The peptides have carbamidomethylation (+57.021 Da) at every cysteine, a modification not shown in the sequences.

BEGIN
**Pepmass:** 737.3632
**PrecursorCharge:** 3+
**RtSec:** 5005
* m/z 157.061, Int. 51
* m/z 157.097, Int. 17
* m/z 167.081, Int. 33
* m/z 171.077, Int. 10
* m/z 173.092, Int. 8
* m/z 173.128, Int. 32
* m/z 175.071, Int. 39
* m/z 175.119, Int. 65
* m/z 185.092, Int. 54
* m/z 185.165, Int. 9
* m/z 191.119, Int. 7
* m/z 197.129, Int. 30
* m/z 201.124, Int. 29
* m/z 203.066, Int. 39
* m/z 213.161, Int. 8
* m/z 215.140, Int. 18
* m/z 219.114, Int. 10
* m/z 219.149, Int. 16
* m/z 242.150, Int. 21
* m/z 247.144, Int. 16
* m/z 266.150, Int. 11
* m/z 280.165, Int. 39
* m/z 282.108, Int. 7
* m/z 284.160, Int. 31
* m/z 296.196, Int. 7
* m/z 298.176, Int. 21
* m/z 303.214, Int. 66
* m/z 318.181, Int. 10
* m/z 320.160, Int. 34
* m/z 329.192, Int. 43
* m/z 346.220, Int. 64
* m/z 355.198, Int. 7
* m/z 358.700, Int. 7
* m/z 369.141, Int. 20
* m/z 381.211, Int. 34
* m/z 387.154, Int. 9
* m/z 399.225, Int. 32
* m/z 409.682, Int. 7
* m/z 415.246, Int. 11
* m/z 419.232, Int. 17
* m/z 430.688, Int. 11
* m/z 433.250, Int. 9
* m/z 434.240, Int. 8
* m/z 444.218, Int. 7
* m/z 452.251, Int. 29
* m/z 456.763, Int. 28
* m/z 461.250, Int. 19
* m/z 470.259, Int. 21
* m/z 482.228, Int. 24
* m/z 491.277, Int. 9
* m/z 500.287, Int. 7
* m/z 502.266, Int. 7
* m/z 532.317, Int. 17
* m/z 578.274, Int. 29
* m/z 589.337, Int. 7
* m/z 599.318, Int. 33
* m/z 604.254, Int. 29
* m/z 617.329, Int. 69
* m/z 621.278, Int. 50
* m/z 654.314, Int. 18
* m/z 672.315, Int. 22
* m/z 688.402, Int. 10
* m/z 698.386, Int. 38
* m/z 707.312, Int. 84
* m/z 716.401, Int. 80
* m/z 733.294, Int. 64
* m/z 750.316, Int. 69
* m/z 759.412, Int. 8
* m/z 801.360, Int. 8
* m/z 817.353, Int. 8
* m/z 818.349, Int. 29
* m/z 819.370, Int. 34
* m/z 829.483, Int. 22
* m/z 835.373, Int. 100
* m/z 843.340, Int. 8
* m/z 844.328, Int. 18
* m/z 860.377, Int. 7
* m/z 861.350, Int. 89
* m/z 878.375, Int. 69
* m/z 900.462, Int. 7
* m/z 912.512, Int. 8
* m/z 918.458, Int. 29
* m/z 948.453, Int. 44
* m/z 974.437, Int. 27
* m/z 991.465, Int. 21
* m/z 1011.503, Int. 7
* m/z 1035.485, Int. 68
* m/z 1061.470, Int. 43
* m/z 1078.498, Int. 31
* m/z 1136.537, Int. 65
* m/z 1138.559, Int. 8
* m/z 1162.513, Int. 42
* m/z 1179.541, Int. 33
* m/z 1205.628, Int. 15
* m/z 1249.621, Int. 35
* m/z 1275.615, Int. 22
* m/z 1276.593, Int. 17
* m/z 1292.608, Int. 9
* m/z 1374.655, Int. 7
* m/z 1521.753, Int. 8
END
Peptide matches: not identified

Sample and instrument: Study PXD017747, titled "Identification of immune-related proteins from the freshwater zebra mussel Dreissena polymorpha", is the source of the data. The sample was obtained from Dreissena polymorpha. The peptides result from digestion with trypsin. For these measurements the instrument was Q Exactive HF.